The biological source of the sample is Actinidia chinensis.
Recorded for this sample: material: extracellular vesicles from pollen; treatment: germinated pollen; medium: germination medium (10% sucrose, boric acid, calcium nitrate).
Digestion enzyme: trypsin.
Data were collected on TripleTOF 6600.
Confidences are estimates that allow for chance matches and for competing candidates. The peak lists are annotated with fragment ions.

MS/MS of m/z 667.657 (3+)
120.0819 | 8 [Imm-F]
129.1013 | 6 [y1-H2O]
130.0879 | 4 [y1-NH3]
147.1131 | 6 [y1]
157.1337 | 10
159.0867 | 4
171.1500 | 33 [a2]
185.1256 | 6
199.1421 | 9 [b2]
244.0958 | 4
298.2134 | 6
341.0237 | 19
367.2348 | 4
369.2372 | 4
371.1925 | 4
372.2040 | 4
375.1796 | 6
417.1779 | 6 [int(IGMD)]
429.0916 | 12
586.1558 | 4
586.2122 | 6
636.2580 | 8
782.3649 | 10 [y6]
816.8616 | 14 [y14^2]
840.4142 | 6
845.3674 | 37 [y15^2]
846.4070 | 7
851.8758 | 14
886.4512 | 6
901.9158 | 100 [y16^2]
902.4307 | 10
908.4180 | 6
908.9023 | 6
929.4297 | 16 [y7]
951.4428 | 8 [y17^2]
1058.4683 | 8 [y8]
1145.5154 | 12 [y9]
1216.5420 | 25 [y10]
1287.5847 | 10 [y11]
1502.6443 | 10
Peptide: VVIGMDVAASEFYDNKDK
Est. probability: 0.99
Modified residues: none; Formula: C88H137N21O30S; Bonds covered: 11 of 17; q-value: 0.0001; Measured neutral mass: 1999.949 Da; Residues the ladder does not order: M5-V7, Y13-D17